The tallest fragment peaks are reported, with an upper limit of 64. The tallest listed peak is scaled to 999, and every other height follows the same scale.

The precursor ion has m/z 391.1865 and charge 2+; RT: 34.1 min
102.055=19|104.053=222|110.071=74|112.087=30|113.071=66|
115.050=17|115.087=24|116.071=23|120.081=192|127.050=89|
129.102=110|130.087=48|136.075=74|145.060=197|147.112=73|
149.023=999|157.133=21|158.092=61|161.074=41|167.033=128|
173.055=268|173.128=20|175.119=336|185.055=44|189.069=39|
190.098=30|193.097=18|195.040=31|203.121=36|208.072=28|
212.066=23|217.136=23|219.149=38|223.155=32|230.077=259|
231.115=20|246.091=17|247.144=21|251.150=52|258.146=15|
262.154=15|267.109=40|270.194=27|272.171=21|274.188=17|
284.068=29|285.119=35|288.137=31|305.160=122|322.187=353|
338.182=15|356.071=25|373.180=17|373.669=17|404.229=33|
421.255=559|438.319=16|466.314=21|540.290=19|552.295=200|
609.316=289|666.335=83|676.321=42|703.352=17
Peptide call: DGGMVFR
Estimated confidence: 0.99
Mods: none
Chemical formula: C33H52N10O10S
Theoretical neutral mass: 780.3589 Da
Share of listed intensity explained: 59%
Bonds covered: 6 of 6
Fragment matches: 104.053 -> imm M, 112.087 -> imm R-17, 115.050 -> int. GG, 120.081 -> imm F, 145.060 -> a2, 158.092 -> y1-17, 161.074 -> int. GM-28, 173.055 -> b2, 175.119 -> y1, 189.069 -> int. GM, 203.121 -> int. MV-28, 212.066 -> b3-18, 219.149 -> int. VF-28, 230.077 -> b3, 231.115 -> int. MV, 246.091 -> int. GGM, 247.144 -> int. VF, 288.137 -> int. GMV, 305.160 -> y5(2+), 322.187 -> y2, 404.229 -> y3-17, 421.255 -> y3, 552.295 -> y4, 609.316 -> y5, 666.335 -> y6

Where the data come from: Proteins were subjected to digestion with trypsin. The instrument was Q Exactive HF.